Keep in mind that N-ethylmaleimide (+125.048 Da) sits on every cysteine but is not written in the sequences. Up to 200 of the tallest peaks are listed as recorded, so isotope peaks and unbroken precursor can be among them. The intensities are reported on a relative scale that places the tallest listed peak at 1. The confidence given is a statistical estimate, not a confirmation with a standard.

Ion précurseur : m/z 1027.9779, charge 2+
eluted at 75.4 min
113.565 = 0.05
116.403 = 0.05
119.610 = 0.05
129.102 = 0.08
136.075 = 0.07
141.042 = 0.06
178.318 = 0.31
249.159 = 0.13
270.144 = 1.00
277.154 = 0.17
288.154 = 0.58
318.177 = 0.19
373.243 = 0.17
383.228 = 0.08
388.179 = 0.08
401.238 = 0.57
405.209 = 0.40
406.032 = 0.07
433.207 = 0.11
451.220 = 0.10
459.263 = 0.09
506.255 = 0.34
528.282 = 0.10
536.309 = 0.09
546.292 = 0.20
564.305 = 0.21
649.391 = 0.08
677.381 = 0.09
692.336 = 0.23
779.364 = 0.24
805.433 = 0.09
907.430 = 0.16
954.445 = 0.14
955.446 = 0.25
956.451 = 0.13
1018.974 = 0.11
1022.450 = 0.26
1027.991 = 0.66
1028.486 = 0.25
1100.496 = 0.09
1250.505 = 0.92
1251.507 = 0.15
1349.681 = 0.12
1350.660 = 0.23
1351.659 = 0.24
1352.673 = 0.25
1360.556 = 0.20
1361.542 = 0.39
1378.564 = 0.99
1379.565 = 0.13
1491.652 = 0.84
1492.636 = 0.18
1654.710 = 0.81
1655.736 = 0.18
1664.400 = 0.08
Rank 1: SSLIYLQCDQSWTSGNK - very strong
Molecular formula: C89H135N23O31S
Precursor error: -0.1 ppm
Share of listed intensity explained: 73%
Bonds covered: 12 of 16
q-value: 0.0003
Observed mass: 2053.941 Da
Order not shown by the fragments: S1-L3, G15-K17
Ions assigned:
318.177: y3
405.209: y4
506.255: y5
692.336: y6
779.364: y7
907.430: y8
1022.450: y9
1250.505: y10
1378.564: y11
1491.652: y12
1654.710: y13
288.154: b3
401.238: b4
564.305: b5
677.381: b6
805.433: b7
129.102: y1-H2O
388.179: y4-NH3
1360.556: y11-H2O
1361.542: y11-NH3
270.144: b3-H2O
383.228: b4-H2O
546.292: b5-H2O
373.243: a4
536.309: a5
649.391: a6
1018.974: p-H2O^2+
249.159: internal-IY-CO
277.154: internal-IY
136.075: imm(Y)
1251.507: y10 13C
1379.565: y11 13C

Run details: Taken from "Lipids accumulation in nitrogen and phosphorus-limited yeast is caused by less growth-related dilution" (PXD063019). Species listed for the study: Yarrowia lipolytica and Rhodotorula toruloides. Conditions of this sample: strain: IFO0880; material: cells; method: label-free data-dependent acquisition, Orbitrap Fusion Lumos. The digest was prepared with trypsin. The experiment used HCD for fragmentation.